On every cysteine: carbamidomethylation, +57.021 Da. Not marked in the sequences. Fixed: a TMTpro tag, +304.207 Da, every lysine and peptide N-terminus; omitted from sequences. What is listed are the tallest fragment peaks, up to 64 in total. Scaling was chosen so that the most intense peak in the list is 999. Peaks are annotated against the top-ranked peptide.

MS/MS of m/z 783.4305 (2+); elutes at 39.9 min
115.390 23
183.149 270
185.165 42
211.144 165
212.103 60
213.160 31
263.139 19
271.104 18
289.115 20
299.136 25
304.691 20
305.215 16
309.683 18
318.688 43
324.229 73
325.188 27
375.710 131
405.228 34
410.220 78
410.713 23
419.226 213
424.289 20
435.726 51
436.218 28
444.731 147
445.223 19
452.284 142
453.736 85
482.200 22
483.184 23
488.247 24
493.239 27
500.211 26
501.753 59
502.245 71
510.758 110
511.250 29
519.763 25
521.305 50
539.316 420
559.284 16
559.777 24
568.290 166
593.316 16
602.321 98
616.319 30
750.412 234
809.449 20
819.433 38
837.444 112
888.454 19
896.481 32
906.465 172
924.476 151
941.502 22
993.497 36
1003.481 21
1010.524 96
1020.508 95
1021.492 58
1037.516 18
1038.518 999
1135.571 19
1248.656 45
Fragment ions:
452.284: b1 +F
539.316: b2 +S
750.412: b4 +PN
837.444: b5 +S
924.476: b6 +S
1038.518: b7 +N
1135.571: b8 +P
1248.656: b9 +I
1010.524: y10-NH3
521.305: b2-H2O
819.433: b5-H2O
906.465: b6-H2O
1020.508: b7-H2O
1021.492: b7-NH3
424.289: a1
809.449: a5
896.481: a6
183.149: PI-CO internal
185.165: IV-CO internal
211.144: PI internal
212.103: PN internal
213.160: IV internal
271.104: NSS-H2O internal
289.115: NSS internal
299.136: SPN internal
324.229: PII internal
325.188: NPI internal
500.211: PNSSN internal
305.215: cleaved tag
Assignment: FSPNSSNPIIVS
Estimated probability: 99%
Other contenders: -
Modified residues: only the fixed ones | Elemental formula: C64[13C]7H113N15[15N]2O22 | Mass error: +2.7 ppm | Intensity explained: 66% | Bonds covered: 8 of 11 | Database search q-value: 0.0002 | Specificity: one end was not made by the enzyme | Order not fixed by the main ion series: P3-N4, I10-S12

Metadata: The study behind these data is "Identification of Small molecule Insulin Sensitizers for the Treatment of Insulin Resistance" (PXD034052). Material from Mus musculus was analysed. Cleaved with trypsin. Instrument: Orbitrap Eclipse; fragmentation: HCD.